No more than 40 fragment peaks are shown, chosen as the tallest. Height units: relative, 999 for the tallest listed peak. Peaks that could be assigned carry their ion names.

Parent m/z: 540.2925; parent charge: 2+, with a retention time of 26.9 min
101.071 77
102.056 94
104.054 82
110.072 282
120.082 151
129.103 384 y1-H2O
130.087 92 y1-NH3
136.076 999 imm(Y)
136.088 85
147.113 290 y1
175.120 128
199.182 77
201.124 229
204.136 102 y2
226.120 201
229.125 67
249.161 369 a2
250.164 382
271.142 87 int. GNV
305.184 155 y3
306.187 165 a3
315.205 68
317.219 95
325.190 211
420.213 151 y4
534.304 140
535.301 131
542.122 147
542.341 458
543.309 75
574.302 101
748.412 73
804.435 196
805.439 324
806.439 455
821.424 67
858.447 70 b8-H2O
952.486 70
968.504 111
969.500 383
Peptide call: IYGNVIDTGK
P(correct): 90%
Modifications: none
Theoretical neutral mass: 1078.5659 Da
Cleavages seen: 4 of 9
Protein match: Aldehyde dehydrogenase 5, mitochondrial (ALD5, P40047)
Location: 160-169
Protein's organism: Saccharomyces cerevisiae
Precursor neutral mass: 1078.570 Da

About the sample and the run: The sample was sourced from Saccharomyces cerevisiae. Sample details: material: mitochondria; genotype: fmp40 deletion; method: Orbitrap Exploris 480, DDA positive mode. Cleaved with trypsin. Fragmentation technique: HCD.